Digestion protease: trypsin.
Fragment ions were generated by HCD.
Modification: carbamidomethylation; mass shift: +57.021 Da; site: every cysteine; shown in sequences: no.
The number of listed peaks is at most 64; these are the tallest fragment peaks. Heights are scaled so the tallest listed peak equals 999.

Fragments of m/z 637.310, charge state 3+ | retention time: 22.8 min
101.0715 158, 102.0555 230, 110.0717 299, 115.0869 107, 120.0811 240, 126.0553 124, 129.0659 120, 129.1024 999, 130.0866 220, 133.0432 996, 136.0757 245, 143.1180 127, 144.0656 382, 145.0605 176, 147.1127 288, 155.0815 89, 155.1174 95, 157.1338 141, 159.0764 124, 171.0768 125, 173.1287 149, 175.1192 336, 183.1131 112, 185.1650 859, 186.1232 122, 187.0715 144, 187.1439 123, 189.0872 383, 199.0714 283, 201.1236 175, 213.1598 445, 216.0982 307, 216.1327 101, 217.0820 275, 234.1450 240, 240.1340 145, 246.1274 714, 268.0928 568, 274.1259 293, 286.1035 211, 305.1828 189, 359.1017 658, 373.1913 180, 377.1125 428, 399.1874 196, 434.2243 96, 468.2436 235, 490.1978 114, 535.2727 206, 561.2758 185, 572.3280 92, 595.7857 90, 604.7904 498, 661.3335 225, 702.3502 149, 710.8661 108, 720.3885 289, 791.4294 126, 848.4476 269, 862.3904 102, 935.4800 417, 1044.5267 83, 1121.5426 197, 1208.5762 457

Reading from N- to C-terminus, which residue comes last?
K, lysine.

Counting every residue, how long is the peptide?
It contains 19 residues.

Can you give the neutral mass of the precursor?
Using (m/z − 1.00728) × 3, the mass is 1908.908 Da.

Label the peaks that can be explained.
102.0555 is imm(E) | 129.1024 is y1-H2O | 130.0866 is y1-NH3 | 133.0432 is imm(C(cam)) | 147.1127 is y1 | 189.0872 is a2 | 199.0714 is b2-H2O | 216.0982 is int(SGA) | 216.1327 is y2-H2O | 217.0820 is b2 | 234.1450 is y2 | 305.1828 is y3 | 359.1017 is b3-H2O | 373.1913 is int(CIV) | 377.1125 is b3 | 434.2243 is y4 | 468.2436 is y10²⁺ | 490.1978 is b4 | 535.2727 is y5 | 561.2758 is y12²⁺ | 595.7857 is y13-H2O²⁺ | 604.7904 is y13²⁺ | 661.3335 is y14²⁺ | 702.3502 is b6 | 710.8661 is y15²⁺ | 720.3885 is y7 | 791.4294 is y8 | 848.4476 is y9 | 935.4800 is y10 | 1121.5426 is y12 | 1208.5762 is y13

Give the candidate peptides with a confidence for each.
DTCIVISGESGAGKTEASK
Estimated confidence: confident